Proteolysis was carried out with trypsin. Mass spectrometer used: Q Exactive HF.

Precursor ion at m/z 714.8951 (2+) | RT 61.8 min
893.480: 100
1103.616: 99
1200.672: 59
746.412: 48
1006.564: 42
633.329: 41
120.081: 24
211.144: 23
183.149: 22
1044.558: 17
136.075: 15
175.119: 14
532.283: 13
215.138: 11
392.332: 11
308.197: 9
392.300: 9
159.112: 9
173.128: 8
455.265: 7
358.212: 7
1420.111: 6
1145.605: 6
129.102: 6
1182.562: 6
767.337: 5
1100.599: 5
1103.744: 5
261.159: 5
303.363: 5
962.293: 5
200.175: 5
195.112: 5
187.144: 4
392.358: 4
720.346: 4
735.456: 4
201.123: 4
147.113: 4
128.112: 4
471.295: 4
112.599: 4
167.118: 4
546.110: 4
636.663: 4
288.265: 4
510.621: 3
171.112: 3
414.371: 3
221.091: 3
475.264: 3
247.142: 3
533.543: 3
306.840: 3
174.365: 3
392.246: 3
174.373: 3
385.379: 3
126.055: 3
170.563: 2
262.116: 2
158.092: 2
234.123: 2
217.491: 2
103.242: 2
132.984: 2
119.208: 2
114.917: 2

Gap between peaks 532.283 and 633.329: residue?
The residue matching the gap of 101.046 is threonine (T), residue mass 101.048.

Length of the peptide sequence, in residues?
It has 13 residues.

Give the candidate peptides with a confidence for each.
LDPPIFLTGSNVR
Est. probability: 99%

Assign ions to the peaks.
y8 at 893.480 | y10 at 1103.616 | y11 at 1200.672 | y7 at 746.412 | y9 at 1006.564 | y6 at 633.329 | Imm-F at 120.081 | PI internal at 211.144 | PI-28 internal at 183.149 | y1 at 175.119 | y5 at 532.283 | LT internal at 215.138 | PPI internal at 308.197 | PPIF internal at 455.265 | PIF internal at 358.212 | IF internal at 261.159 | PP internal at 195.112 | LT-28 internal at 187.144 | a2 at 201.123 | PIFL internal at 471.295 | PP-28 internal at 167.118 | y4 at 475.264 | y1-17 at 158.092

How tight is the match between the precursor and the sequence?
Compared with the calculated m/z (714.8959), the error amounts to -1.1 ppm.

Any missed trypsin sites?
None were missed.